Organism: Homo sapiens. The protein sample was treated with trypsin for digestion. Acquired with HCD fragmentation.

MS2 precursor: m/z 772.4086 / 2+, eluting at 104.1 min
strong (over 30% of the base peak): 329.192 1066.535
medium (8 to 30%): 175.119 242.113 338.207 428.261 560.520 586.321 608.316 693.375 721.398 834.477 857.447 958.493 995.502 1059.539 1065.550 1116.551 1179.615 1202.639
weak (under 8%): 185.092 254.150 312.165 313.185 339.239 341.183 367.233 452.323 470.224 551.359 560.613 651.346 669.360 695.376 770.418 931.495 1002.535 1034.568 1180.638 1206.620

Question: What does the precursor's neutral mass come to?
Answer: That works out to 1542.803 Da: (m/z − 1.00728) × 2.

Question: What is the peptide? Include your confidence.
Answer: [Gln->pyro-Glu]-QLIFTTSDNLVPGR (confidence 99%)

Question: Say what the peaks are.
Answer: 175.119 [y1] | 329.192 [y3] | 428.261 [y4] | 770.418 [y7] | 857.447 [y8] | 958.493 [y9] | 1059.539 [y10] | 338.207 [b3] | 586.321 [b5] | 1116.551 [b10] | 312.165 [y3-NH3] | 651.346 [y12-H2O++] | 669.360 [b6-H2O] | 254.150 [internal-VPG] | 367.233 [internal-LVPG]

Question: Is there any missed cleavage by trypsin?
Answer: Missed cleavages: none.